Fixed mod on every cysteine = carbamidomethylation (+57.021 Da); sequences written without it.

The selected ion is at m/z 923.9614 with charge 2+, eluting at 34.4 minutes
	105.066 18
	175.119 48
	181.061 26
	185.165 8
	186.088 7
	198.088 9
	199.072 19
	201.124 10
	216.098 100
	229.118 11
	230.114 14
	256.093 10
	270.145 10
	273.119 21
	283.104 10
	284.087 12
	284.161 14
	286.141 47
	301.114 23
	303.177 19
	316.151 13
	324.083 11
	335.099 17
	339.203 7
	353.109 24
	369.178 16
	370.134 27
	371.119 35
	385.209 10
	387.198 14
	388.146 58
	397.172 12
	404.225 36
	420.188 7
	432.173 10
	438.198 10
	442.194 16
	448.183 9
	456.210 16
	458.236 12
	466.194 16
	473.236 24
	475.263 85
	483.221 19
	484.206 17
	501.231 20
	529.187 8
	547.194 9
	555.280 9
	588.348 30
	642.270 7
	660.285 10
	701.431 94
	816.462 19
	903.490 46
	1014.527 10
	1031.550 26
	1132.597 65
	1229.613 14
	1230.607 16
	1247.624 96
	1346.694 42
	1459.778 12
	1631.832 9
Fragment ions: 175.119 is y1; 303.177 is y2; 404.225 is y3; 475.263 is y4; 588.348 is y5; 701.431 is y6; 816.462 is y7; 903.490 is y8; 1031.550 is y9; 1132.597 is y10; 1247.624 is y11; 1346.694 is y12; 1459.778 is y13; 1631.832 is y15; 216.098 is b2; 273.119 is b3; 388.146 is b4; 501.231 is b5; 387.198 is y3-NH3; 458.236 is y4-NH3; 1014.527 is y9-NH3; 1229.613 is y11-H2O; 1230.607 is y11-NH3; 198.088 is b2-H2O; 199.072 is b2-NH3; 256.093 is b3-NH3; 370.134 is b4-H2O; 371.119 is b4-NH3; 483.221 is b5-H2O; 484.206 is b5-NH3; 473.236 is a5; 186.088 is QG internal; 201.124 is DL-CO internal; 229.118 is DL internal; 230.114 is TQ internal; 286.141 is GDL internal; 301.114 is QGD internal; 316.151 is VDT internal; 385.209 is GDLV internal; 432.173 is DTQS internal
Candidate: SQGDLVDTQSDLIATQR - 99%
PTMs: none; Theoretical neutral mass: 1845.9068 Da; Precursor mass error: +0.8 ppm; Share of listed intensity explained: 80%; Neutral mass: 1845.908 Da; Order not fixed by the main ion series: S1-Q2

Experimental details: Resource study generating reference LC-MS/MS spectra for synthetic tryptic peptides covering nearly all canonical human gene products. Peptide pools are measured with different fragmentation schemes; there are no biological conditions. Experimental condition: run type: standard. How were the ions fragmented? By HCD. Source: synthetic peptides.